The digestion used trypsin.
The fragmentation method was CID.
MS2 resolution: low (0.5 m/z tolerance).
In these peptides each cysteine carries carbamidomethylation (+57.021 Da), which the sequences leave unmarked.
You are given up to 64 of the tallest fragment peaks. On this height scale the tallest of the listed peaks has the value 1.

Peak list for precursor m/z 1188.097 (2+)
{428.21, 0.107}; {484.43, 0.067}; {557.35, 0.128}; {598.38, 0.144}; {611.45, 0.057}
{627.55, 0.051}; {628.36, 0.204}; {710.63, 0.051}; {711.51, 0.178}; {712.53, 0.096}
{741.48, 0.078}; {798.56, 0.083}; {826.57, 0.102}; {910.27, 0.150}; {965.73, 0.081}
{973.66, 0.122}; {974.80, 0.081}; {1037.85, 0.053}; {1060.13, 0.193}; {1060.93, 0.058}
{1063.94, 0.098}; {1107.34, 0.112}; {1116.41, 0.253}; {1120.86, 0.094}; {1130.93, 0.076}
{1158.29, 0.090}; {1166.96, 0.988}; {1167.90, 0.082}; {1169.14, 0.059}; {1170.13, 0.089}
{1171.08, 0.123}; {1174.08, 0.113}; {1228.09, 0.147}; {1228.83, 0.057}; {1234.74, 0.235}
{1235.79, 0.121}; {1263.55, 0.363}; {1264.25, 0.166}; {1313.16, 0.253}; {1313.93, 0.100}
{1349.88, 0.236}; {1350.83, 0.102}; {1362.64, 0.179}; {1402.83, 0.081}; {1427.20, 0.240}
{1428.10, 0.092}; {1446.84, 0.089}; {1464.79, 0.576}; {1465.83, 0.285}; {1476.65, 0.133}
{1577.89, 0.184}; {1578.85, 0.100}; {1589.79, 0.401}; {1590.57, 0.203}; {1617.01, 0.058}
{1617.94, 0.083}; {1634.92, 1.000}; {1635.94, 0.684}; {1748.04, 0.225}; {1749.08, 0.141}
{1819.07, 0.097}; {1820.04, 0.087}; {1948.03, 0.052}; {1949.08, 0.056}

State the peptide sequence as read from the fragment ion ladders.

For precursor m/z 1188.097 and charge 2+: neutral mass 2374.179 Da.

y series (read from the C-terminus; start 19.018, water plus a proton):
y 484.43: +465.41 = a gap, left open
y 598.38: +113.95 = a gap consistent with N, or G + G
y 711.51: +113.13 = L/I
y 826.57: +115.06 = D
y 973.66: +147.09 = F
y 1120.86: +147.20 = F
y 1234.74: +113.88 = N
y 1349.88: +115.14 = D
y 1464.79: +114.91 = D
y 1577.89: +113.10 = L/I
y 1634.92: +57.03 = G
y 1748.04: +113.12 = L/I
y 1819.07: +71.03 = A
y 1948.03: +128.96 = E
Whole peptide (MH+) minus the last y ion: 427.16 = a gap, left open

b ladder, read from the N-terminal end, beginning with a proton (1.007):
b 428.21: +427.20 = a gap, left open
b 557.35: +129.14 = E
b 628.36: +71.01 = A
b 741.48: +113.12 = L/I
b 798.56: +57.08 = G
b 1402.83: +604.27 = a gap, left open

These singly charged ions give only part of the sequence: [427.20]EALGLDDNFFDL[113.95][465.41]. L = Leu or Ile.

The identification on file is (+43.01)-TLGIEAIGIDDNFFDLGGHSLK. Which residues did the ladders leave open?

427.20 Da is (+43.01)-TLGI, whose residues add up to 427.243.
113.95 Da is GG, whose residues add up to 114.043.
465.41 Da is HSLK, whose residues add up to 465.270.
Its calculated mass is 2374.180 Da, and the precursor gives 2374.179.

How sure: highly likely
Ion assignments:
b4 428.21
y4 484.43
b5 557.35
y6 598.38
b6-17 611.45
b6 628.36
y7 711.51
y7+i 712.53
b7 741.48
b8 798.56
y8 826.57
y17^2 910.27
y18-18^2 965.73
y9 973.66
y9+i 974.80
y21-18^2 1107.34
y21^2 1116.41
y10 1120.86
y11 1234.74
y11+i 1235.79
y12 1349.88
y12+i 1350.83
b13 1402.83
y13-18 1446.84
y13 1464.79
y13+i 1465.83
y14 1577.89
y14+i 1578.85
y15-18 1617.01
y15-17 1617.94
y15 1634.92
y15+i 1635.94
y16 1748.04
y16+i 1749.08
y17 1819.07
y17+i 1820.04
y18 1948.03
y18+i 1949.08